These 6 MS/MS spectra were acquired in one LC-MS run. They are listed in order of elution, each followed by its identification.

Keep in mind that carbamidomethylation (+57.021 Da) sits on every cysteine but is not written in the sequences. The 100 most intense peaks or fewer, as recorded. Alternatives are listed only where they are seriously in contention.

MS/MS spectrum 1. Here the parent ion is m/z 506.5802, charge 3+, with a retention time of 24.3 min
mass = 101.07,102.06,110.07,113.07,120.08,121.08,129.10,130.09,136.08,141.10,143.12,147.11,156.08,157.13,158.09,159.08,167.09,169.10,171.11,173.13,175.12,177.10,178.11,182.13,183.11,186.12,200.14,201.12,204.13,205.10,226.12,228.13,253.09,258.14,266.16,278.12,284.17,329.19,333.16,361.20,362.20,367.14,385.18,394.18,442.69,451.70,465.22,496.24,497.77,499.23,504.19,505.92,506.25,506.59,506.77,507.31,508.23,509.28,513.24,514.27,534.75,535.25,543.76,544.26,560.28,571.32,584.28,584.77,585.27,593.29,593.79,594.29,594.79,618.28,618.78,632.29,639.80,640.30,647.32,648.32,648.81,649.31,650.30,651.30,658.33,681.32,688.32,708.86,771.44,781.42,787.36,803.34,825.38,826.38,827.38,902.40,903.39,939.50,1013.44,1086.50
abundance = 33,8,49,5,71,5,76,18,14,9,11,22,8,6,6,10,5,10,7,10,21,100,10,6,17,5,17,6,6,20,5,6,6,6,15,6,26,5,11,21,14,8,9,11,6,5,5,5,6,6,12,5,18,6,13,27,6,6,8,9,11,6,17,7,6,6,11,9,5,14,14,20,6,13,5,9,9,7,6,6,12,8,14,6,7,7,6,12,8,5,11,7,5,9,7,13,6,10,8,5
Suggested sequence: GFQVALDHHNDHK, probability 99%
Modified residues: none; Elemental formula: C66H96N22O20; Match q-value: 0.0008; From protein: Cytoplasmic aconitate hydratase (ACO1, A0A9L0STE1); Neutral mass: 1516.719 Da
Interpreted peaks: 101.07 imm. Q; 110.07 imm. H; 120.08 imm. F; 121.08 imm. F+i; 129.10 y1-H2O; 130.09 y1-NH3; 143.12 internal-VA-CO; 147.11 y1; 171.11 internal-VA; 177.10 a2; 178.11 a2+i; 200.14 internal-QV-CO; 205.10 b2; 228.13 internal-QV; 253.09 internal-DH; 266.16 y2-H2O; 284.17 y2; 333.16 b3; 367.14 internal-HND; 385.18 y6-H2O^2; 394.18 y6^2; 442.69 y7-H2O^2; 451.70 y7^2; 499.23 y8-H2O^2; 504.19 internal-DHHN; 513.24 y4; 534.75 y9-H2O^2; 535.25 y9-H2O^2+i; 543.76 y9^2; 544.26 y9^2+i; 584.28 y10-H2O^2; 593.29 y10^2; 593.79 y10^2+i; 594.29 y10^2+2i; 594.79 y10^2+3i; 632.29 y5-H2O; 648.32 y11-H2O^2; 648.81 y11-NH3^2; 649.31 y11-NH3^2+i; 650.30 y5; 651.30 y5+i; 787.36 y6; 1086.50 y9

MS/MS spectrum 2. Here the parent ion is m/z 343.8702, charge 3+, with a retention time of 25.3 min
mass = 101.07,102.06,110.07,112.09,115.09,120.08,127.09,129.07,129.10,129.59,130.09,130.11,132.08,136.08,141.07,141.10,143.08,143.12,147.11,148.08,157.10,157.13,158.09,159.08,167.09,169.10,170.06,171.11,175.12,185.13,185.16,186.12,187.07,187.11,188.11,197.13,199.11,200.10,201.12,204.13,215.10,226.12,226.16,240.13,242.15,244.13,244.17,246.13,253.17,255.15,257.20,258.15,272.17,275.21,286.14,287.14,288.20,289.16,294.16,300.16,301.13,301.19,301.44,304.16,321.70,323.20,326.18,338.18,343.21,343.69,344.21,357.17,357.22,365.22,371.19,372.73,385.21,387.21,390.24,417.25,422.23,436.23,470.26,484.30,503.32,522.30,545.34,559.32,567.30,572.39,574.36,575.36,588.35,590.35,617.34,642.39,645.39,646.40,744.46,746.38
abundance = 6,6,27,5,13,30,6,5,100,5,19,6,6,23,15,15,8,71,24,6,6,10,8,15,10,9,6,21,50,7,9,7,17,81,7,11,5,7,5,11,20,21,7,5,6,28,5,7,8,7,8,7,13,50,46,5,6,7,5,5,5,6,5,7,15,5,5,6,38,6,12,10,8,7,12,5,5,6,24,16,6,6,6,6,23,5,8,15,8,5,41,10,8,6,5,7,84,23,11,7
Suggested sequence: VADVAALDKK, probability 99%
Modified residues: none; Elemental formula: C45H80N12O15; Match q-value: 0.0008; From protein: Alpha-1,4 glucan phosphorylase (PYGL, A0A9L0TSV9); Neutral mass: 1028.589 Da
Interpreted peaks: 129.10 y1-H2O; 129.59 y2-NH3^2; 130.09 y1-NH3; 130.11 y1-H2O+i; 143.12 a2; 147.11 y1; 171.11 b2; 187.11 y3-NH3^2; 242.15 internal-VAA; 257.20 y2-H2O; 258.15 a3; 275.21 y2; 286.14 b3; 287.14 b3+i; 300.16 internal-ALD; 323.20 y6^2; 371.19 internal-AALD; 372.73 y7^2; 385.21 b4; 390.24 y3; 503.32 y4; 574.36 y5; 575.36 y5+i; 645.39 y6; 646.40 y6+i; 744.46 y7

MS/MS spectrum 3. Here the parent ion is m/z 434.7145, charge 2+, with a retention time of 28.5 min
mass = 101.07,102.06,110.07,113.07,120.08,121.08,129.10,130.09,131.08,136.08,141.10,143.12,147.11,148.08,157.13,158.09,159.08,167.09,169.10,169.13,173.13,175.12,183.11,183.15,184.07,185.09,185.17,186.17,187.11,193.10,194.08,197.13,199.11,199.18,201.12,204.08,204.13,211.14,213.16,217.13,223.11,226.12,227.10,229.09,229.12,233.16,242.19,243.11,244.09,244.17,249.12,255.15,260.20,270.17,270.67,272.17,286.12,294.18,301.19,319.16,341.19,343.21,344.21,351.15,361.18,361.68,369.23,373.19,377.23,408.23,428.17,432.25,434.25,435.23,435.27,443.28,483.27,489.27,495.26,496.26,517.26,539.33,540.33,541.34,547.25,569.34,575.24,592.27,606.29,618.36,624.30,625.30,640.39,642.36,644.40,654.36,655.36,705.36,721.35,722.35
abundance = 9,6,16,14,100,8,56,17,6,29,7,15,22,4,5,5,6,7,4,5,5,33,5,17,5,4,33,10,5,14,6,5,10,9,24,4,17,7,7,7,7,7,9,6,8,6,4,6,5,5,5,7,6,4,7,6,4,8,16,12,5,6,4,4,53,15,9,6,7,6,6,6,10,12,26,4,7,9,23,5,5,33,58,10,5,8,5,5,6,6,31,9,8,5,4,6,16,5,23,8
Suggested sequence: FPESNFK, probability 99%
Modified residues: none; Elemental formula: C41H57N9O12; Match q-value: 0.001; Neutral mass: 867.414 Da
Interpreted peaks: 102.06 imm. E; 120.08 imm. F; 121.08 imm. F+i; 129.10 y1-H2O; 130.09 y1-NH3; 147.11 y1; 217.13 a2; 294.18 y2; 361.18 y6^2; 361.68 y6^2+i; 408.23 y3; 495.26 y4; 496.26 y4+i; 547.25 a5; 575.24 b5; 606.29 y5-H2O; 624.30 y5; 625.30 y5+i; 721.35 y6; 722.35 y6+i

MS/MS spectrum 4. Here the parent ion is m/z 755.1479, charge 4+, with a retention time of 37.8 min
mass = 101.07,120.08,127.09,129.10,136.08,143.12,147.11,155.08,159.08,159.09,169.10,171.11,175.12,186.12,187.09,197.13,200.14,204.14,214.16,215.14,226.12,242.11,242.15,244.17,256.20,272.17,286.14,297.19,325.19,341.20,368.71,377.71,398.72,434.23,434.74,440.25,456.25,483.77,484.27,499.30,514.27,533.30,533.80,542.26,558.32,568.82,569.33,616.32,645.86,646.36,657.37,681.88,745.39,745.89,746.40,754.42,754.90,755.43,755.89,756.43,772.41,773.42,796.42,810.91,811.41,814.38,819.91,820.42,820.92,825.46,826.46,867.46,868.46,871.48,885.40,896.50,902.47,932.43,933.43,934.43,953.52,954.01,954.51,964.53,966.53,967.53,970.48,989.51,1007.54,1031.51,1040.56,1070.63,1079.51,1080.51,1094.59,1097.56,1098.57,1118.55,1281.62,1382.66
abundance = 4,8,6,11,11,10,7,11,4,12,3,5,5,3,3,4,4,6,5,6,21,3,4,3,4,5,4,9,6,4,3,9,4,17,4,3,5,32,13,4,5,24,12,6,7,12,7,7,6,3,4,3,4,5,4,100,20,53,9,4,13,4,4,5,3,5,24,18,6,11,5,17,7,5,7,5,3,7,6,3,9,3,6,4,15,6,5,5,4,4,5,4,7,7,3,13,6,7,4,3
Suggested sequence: (ac)-AASKPVEAAVVAATAPGSGSGVGSGAAPGTGGLPR, probability 99%
Modified residues: acetylation on the N-terminus; Elemental formula: C128H213N39O45; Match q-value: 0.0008; From protein: Mitochondrial import receptor subunit TOM70 (TOMM70, F6UZ00); Neutral mass: 3016.562 Da
Interpreted peaks: 127.09 internal-PG-CO; 143.12 internal-AV-CO; 155.08 internal-PG; 159.08 internal-AS; 169.10 internal-AP; 171.11 internal-AV; 175.12 y1; 197.13 internal-PV; 226.12 internal-APG; 242.11 internal-PGS; 242.15 internal-AAV; 272.17 y2; 325.19 internal-GGLP; 368.71 y8-H2O^2; 377.71 y8^2; 398.72 b8^2; 434.23 b9^2; 434.74 b9^2+i; 483.77 b10^2; 484.27 b10^2+i; 499.30 y5; 533.30 b11^2; 533.80 b11^2+i; 568.82 b12^2; 645.86 b14-H2O^2; 646.36 b14-H2O^2+i; 657.37 y7; 681.88 b15-NH3^2; 796.42 b8; 810.91 y20-H2O^2; 811.41 y20-H2O^2+i; 819.91 y20^2; 820.42 y20^2+i; 820.92 y20^2+2i; 825.46 y9; 826.46 y9+i; 867.46 b9; 868.46 b9+i; 896.50 y10; 902.47 b21-H2O^2; 953.52 y11; 966.53 b10; 967.53 b10+i; 989.51 b23^2; 1040.56 y12; 1097.56 y13; 1098.57 y13+i

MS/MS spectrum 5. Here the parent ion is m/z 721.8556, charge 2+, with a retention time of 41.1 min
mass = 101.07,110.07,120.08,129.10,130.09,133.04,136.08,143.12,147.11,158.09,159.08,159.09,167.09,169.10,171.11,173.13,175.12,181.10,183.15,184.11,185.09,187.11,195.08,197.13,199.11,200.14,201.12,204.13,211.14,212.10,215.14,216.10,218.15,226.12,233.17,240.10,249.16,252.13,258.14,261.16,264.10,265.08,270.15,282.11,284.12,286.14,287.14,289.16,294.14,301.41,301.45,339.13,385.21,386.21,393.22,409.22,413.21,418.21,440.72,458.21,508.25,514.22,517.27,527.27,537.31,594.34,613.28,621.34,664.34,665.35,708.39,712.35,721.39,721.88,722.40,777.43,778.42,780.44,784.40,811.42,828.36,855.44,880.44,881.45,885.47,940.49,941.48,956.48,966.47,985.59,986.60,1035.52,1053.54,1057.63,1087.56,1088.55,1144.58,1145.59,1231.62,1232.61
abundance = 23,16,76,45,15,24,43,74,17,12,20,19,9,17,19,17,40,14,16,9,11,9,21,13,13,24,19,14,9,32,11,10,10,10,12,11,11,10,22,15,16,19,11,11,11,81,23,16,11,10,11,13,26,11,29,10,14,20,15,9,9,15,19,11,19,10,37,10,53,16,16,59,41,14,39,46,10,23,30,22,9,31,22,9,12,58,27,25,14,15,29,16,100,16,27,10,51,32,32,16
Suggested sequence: NPSGFYLFVEGGR, probability 99%
Modified residues: none; Elemental formula: C67H95N17O19; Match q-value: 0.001; Neutral mass: 1441.697 Da
Interpreted peaks: 120.08 imm. F; 136.08 imm. Y; 158.09 y1-NH3; 175.12 y1; 184.11 a2; 195.08 b2-NH3; 212.10 b2; 282.11 b3-NH3; 286.14 internal-VEG; 287.14 internal-VEG+i; 289.16 y3; 339.13 b4-NH3; 418.21 y4; 517.27 y5; 664.34 y6; 665.35 y6+i; 777.43 y7; 940.49 y8; 1087.56 y9; 1144.58 y10; 1145.59 y10+i; 1231.62 y11
Likely interfering peptide: VPADTEVVCAAPTAYIDFAR (3+), giving 197.13 b2; 393.22 y3; 508.25 y4; 613.28 b6; 621.34 y5; 712.35 b7; 784.40 y6; 811.42 b8; 855.44 y7; 956.48 y8; 1053.54 y9

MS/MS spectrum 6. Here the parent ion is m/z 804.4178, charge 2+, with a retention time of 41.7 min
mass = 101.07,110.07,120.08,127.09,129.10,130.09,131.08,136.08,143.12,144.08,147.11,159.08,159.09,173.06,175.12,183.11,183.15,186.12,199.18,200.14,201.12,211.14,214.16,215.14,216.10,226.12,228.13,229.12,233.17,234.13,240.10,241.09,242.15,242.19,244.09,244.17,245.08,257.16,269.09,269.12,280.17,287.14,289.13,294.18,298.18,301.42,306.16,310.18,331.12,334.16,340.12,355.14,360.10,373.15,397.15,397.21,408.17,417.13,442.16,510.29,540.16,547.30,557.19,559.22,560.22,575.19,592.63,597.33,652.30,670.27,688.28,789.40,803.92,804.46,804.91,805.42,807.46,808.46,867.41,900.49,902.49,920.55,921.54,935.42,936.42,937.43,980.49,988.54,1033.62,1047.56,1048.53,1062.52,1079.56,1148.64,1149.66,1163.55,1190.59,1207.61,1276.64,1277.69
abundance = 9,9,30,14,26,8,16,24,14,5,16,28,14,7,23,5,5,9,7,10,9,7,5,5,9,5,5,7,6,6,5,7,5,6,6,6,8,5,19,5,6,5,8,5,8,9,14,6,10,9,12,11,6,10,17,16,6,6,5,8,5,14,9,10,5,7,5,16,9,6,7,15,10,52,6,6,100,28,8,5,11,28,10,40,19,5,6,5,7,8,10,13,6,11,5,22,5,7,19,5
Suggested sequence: SAGDEDLLPLSLSYK, probability 90%
Modified residues: none; Elemental formula: C71H114N16O26; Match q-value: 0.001; From protein: Diphosphomevalonate decarboxylase (MVD, F6ZMR1); Neutral mass: 1606.821 Da
Interpreted peaks: 129.10 y1-H2O; 130.09 y1-NH3; 131.08 a2; 136.08 imm. Y; 147.11 y1; 159.08 b2; 216.10 b3; 244.09 internal-AGD; 280.17 internal-PLS-H2O; 298.18 internal-PLS; 310.18 y2; 331.12 b4; 360.10 internal-DED; 397.21 y3; 417.13 internal-GDED; 442.16 b5-H2O; 510.29 y4; 557.19 b6-H2O; 575.19 b6; 597.33 y5; 670.27 b7-H2O; 688.28 b7; 807.46 y7; 808.46 y7+i; 920.55 y8; 1033.62 y9; 1148.64 y10; 1149.66 y10+i; 1277.69 y11
Likely interfering peptide: WFLTCINQPQFR (2+), giving 175.12 y1; 334.16 b2; 547.30 y4; 789.40 y6; 902.49 y7; 1062.52 y8; 1276.64 y10

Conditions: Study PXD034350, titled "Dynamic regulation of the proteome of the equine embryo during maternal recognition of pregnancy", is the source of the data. The sample was taken from Equus caballus. The study examines how the proteome and transcriptome of the equine embryo change during maternal recognition of pregnancy. Embryos were collected by uterine flushing from mares on days 10 to 13 after ovulation, and proteins were compared mainly between small (≤5 mm) and large (≥7 mm) embryos. Sample details: material: embryo (conceptus). The sample was digested using trypsin. Run on Q Exactive HF, fragmented with HCD.